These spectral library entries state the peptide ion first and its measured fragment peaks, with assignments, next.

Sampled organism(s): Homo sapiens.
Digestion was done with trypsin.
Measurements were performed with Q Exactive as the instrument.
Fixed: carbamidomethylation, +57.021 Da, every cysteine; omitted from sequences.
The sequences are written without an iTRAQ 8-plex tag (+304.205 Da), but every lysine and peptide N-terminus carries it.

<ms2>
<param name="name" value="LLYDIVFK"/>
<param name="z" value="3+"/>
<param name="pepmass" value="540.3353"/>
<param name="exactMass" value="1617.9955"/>
<mz>103.054 110.072 129.102 136.076 141.093 141.103 143.100 145.100 145.109 147.109 149.116 153.109 159.092 159.103 160.088 161.111 162.094 163.111 166.102 175.119 201.124 201.183 203.184 205.191 213.088 215.121 219.150 219.193 221.194 223.201 233.132 249.158 253.080 255.086 256.263 279.097 289.210 299.696 301.058 304.225 305.210 323.223 380.199 390.301 392.185 417.292 418.293 420.238 450.310 451.315 503.380 531.377 590.347 597.384 598.383 694.437 697.452 703.437 714.398 808.459 809.467 895.563 922.557 923.549</mz>
<i>3 7 6 33 9 3 15 10 9 13 6 7 3 3 3 3 7 5 3 8 6 40 19 11 2 7 3 28 11 3 6 2 6 11 2 14 2 7 2 2 20 2 3 10 5 3 71 2 2 52 6 45 3 3 53 8 9 3 3 3 100 2 14 8</i>
<ion>"" "" "" "immonium Y" "" "" "" "" "" "" "" "" "" "" "" "" "" "" "" "" "" "" "" "" "" "" "" "" "" "" "" "" "" "" "" "internal YD" "" "y2²⁺" "" "" "intact tag" "" "" "a1" "" "" "b1" "" "" "y1" "a2" "b2" "" "" "y2" "b3" "y3" "" "" "" "b4" "" "b5" ""</ion>
</ms2>
Reliability: secure, 99%